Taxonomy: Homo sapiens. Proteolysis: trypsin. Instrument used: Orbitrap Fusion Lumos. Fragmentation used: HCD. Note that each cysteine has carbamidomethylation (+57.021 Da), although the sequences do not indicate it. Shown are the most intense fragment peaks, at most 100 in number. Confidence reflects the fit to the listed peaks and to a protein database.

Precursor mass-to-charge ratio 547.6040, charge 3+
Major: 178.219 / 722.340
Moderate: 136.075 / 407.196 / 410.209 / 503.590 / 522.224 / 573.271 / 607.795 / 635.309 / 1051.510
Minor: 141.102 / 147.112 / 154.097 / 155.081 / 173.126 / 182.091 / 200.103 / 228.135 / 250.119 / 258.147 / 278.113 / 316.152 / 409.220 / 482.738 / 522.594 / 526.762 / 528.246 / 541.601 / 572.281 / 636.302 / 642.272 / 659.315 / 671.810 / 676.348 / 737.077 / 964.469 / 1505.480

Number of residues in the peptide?
13 residues.

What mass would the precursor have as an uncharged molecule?
Subtract 1.00728 from the m/z and multiply the result by 3: 1639.790 Da.

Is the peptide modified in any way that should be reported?
Yes, list a diglycine remnant of ubiquitin on K7.

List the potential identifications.
QAINYSK(gg)SLDMEK
Match probability: 99%

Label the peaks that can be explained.
| m/z | ion |
|---|---|
| 722.340 | y6 |
| 522.224 | y4 |
| 407.196 | y3 |
| 635.309 | y5 |
| 1051.510 | y8 |
| 573.271 | b5-NH3 |
| 410.209 | b4-NH3 |
| 136.075 | imm(Y) |
| 607.795 | y9^2 |
| 228.135 | internal IN |
| 964.469 | y7 |
| 147.112 | y1 |
| 541.601 | p-H2O^3 |
| 258.147 | y2-H2O |
| 200.103 | b2 |
| 572.281 | b5-H2O |
| 278.113 | internal NY |
| 659.315 | b6-H2O |
| 482.738 | y7^2 |
| 250.119 | internal NY-CO |
| 316.152 | internal SLD |
| 409.220 | b4-H2O |
| 182.091 | b2-H2O |

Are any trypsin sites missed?
Missed sites: 0.